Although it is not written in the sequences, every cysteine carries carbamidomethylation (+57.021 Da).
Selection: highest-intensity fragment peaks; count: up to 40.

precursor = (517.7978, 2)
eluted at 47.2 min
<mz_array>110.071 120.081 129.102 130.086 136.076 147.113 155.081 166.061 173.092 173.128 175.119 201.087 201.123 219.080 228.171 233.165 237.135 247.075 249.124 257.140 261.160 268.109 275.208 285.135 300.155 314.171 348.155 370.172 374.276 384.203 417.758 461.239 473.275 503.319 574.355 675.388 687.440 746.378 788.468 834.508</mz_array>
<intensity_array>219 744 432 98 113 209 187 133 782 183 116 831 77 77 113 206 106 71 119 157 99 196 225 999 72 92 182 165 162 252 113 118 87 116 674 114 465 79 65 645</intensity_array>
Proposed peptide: AEFLAEVKK (99%)
Formula: C48H79N11O14; Theoretical neutral mass: 1033.5808 Da; Matched intensity: 65%; Precursor neutral mass: 1033.581 Da
Peak assignments: Imm-F = 120.08; y1-H2O+ = 129.10; y1-NH3+ = 130.09; y1+ = 147.11; a2+ = 173.09; b2+ = 201.09; internal-VK = 228.17; internal-FL-CO = 233.17; internal-FL = 261.16; y2+ = 275.21; internal-AEV = 300.16; internal-LAE = 314.17; b3+ = 348.16; y3+ = 374.28; y7++ = 417.76; b4+ = 461.24; y8-H2O++ = 473.28; y4+ = 503.32; y5+ = 574.36; y6+ = 687.44; y7+ = 834.51

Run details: enzyme=trypsin. These are HCD spectra acquired on Orbitrap Exploris 480.